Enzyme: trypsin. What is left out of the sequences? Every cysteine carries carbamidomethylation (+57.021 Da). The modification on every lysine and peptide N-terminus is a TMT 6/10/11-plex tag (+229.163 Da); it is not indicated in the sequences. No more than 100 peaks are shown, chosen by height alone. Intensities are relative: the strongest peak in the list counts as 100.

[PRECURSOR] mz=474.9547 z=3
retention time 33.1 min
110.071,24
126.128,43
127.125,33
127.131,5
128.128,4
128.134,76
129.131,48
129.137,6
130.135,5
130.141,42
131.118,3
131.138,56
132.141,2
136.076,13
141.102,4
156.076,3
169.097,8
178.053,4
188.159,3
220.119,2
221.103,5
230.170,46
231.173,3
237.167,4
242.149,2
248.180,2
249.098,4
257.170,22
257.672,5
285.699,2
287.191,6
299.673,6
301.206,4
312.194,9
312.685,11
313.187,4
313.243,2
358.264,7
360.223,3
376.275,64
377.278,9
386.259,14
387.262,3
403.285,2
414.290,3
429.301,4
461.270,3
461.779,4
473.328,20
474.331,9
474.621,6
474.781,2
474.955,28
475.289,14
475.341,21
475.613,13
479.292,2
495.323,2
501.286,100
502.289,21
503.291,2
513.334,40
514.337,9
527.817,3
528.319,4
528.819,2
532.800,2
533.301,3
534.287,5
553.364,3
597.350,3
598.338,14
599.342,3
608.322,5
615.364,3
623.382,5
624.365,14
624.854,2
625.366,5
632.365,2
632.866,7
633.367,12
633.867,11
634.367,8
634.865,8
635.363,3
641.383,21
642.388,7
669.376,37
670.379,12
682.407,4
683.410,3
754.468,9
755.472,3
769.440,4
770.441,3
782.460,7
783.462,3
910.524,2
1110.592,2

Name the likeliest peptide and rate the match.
{"GVDPALQHK": "confident"}

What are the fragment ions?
[(501.29, "b3"), (128.13, "tag reporter"), (376.28, "y1"), (131.14, "tag reporter"), (129.13, "tag reporter"), (230.17, "tag ion"), (126.13, "tag reporter"), (130.14, "tag reporter"), (513.33, "y2"), (669.38, "b5"), (127.13, "tag reporter"), (474.96, "precursor^3"), (110.07, "imm(H)"), (257.17, "y2^2"), (502.29, "b3+i"), (641.38, "a5"), (386.26, "b2"), (624.37, "y3-17"), (598.34, "b4"), (475.29, "precursor^3+i"), (670.38, "b5+i"), (312.69, "y3-17^2"), (754.47, "y4"), (514.34, "y2+i"), (377.28, "y1+i"), (169.10, "int. PA"), (358.26, "a2"), (782.46, "b6"), (642.39, "a5+i"), (287.19, "b1"), (129.14, "tag reporter"), (130.14, "tag reporter"), (625.37, "y3-17+i"), (127.13, "tag reporter"), (623.38, "y3-18"), (257.67, "y2^2+i"), (141.10, "int. PA-28"), (313.19, "int. ALQ"), (128.13, "tag reporter"), (231.17, "tag ion+i"), (599.34, "b4+i"), (755.47, "y4+i"), (783.46, "b6+i"), (387.26, "b2+i"), (495.32, "y2-18"), (132.14, "tag reporter+i"), (910.52, "b7"), (242.15, "int. LQ"), (503.29, "b3+2i")]

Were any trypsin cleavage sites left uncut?
Zero missed sites.

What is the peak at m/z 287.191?
That's b1 at m/z 287.191, in other words the first residue (G), charge 1+.